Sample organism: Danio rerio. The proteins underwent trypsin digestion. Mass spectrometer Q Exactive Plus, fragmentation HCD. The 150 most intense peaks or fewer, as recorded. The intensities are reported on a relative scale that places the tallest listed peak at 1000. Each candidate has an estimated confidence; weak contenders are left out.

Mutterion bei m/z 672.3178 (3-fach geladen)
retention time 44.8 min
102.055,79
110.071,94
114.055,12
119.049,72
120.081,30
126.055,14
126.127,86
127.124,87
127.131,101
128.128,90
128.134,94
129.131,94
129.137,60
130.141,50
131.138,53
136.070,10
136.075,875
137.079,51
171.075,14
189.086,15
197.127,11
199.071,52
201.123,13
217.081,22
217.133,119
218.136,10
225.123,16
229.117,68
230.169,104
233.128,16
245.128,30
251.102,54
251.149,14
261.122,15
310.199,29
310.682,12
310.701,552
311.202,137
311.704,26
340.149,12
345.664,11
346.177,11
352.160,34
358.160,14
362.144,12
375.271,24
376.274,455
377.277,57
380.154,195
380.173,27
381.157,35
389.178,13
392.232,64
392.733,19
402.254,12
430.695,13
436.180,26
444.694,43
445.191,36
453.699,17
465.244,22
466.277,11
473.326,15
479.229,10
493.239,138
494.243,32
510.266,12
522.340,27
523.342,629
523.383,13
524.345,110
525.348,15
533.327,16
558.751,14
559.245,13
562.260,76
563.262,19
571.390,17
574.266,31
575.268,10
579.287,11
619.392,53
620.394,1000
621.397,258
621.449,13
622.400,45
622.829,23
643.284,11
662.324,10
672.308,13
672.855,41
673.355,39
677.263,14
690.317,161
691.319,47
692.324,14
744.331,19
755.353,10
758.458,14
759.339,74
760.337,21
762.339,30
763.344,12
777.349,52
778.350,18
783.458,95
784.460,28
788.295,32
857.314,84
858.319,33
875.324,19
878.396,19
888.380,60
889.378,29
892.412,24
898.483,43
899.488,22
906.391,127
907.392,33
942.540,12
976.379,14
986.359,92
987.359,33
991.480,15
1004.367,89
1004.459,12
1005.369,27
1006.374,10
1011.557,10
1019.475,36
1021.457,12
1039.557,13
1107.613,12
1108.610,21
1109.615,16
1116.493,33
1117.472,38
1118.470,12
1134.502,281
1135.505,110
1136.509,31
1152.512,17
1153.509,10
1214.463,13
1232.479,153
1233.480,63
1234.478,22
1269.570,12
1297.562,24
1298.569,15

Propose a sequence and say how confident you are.
[Acetyl]-AEHLS[Phospho]QSELDYPFK[TMT6plex]
Est. probability: 99%

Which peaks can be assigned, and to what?
| m/z | ion |
|---|---|
| 376.274 | y1+ |
| 523.342 | y2+ |
| 620.394 | y3+ |
| 310.701 | y3++ |
| 783.458 | y4+ |
| 392.232 | y4++ |
| 898.483 | y5+ |
| 114.055 | b1+ |
| 380.154 | b3+ |
| 493.239 | b4+ |
| 788.295 | b6+ |
| 875.324 | b7+ |
| 1004.367 | b8+ |
| 1232.479 | b10+ |
| 362.144 | b3-H2O+ |
| 562.260 | b5-H3PO4+ |
| 690.317 | b6-H3PO4+ |
| 345.664 | b6-H3PO4++ |
| 777.349 | b7-H3PO4+ |
| 857.314 | b7-H2O+ |
| 389.178 | b7-H3PO4++ |
| 906.391 | b8-H3PO4+ |
| 986.359 | b8-H2O+ |
| 453.699 | b8-H3PO4++ |
| 1019.475 | b9-H3PO4+ |
| 1134.502 | b10-H3PO4+ |
| 1214.463 | b10-H2O+ |
| 1297.562 | b11-H3PO4+ |
| 352.160 | a3+ |
| 465.244 | a4+ |
| 976.379 | a8+ |
| 189.086 | SE-CO internal |
| 199.071 | SE-H2O internal |
| 201.123 | LD-CO internal |
| 217.081 | SE internal |
| 217.133 | PF-CO internal |
| 229.117 | LD internal |
| 233.128 | YP-CO internal |
| 245.128 | PF internal |
| 251.149 | HL internal |
| 261.122 | YP internal |
| 340.149 | ELD-H2O internal |
| 358.160 | ELD internal |
| 445.191 | SELD internal |
| 102.055 | imm(E) |
| 110.071 | imm(H) |
| 120.081 | imm(F) |
| 136.075 | imm(Y) |
| 230.169 | whole tag |
| 126.127 | tag reporter |
| 127.124 | tag reporter |
| 127.131 | tag reporter |
| 128.128 | tag reporter |
| 128.134 | tag reporter |
| 129.131 | tag reporter |
| 129.137 | tag reporter |
| 130.141 | tag reporter |
| 131.138 | tag reporter |
| 137.079 | imm(Y) M+1 |
| 218.136 | PF-CO internal M+1 |
| 311.202 | y3++ M+1 |
| 311.704 | y3++ M+2 |
| 377.277 | y1+ M+1 |
| 381.157 | b3+ M+1 |
| 392.733 | y4++ M+1 |
| 494.243 | b4+ M+1 |
| 524.345 | y2+ M+1 |
| 525.348 | y2+ M+2 |
| 563.262 | b5-H3PO4+ M+1 |
| 621.397 | y3+ M+1 |
| 622.400 | y3+ M+2 |
| 691.319 | b6-H3PO4+ M+1 |
| 692.324 | b6-H3PO4+ M+2 |
| 778.350 | b7-H3PO4+ M+1 |
| 784.460 | y4+ M+1 |
| 858.319 | b7-H2O+ M+1 |
| 899.488 | y5+ M+1 |
| 907.392 | b8-H3PO4+ M+1 |
| 987.359 | b8-H2O+ M+1 |
| 1005.369 | b8+ M+1 |
| 1006.374 | b8+ M+2 |
| 1135.505 | b10-H3PO4+ M+1 |
| 1136.509 | b10-H3PO4+ M+2 |
| 1233.480 | b10+ M+1 |
| 1234.478 | b10+ M+2 |
| 1298.569 | b11-H3PO4+ M+1 |

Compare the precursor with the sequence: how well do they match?
Error +1.4 ppm vs. calculated m/z 672.3169.

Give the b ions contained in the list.
b1, b3, b4, b6, b7, b8 and b10.

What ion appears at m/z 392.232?
m/z 392.232 is labelled y4++, which refers to the last 4 residues (YPFK), charge 2+.